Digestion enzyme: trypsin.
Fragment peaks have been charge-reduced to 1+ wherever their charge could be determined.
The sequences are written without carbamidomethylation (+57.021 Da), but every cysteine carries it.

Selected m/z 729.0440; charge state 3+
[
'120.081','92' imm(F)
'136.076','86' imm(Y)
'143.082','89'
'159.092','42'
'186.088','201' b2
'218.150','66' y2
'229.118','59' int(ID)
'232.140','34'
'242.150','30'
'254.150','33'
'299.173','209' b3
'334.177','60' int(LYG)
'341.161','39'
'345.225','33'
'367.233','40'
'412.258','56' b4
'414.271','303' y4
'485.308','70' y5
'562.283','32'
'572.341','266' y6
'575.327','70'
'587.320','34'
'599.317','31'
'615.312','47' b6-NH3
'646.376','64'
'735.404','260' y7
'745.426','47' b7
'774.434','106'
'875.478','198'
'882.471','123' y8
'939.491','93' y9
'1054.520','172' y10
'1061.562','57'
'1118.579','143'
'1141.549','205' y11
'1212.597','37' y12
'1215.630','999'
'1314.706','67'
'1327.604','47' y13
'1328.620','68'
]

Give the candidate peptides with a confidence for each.
ANLLYGIIDASN(+0.98)GFYSAPVAK, probability 0.99

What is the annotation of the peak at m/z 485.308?
m/z 485.308 is assigned as y5, that is, the last 5 residues (APVAK), charge 1+.

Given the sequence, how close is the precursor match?
The expected m/z is 729.0440, making the error -0.1 ppm.

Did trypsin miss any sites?
Missed cleavages: none.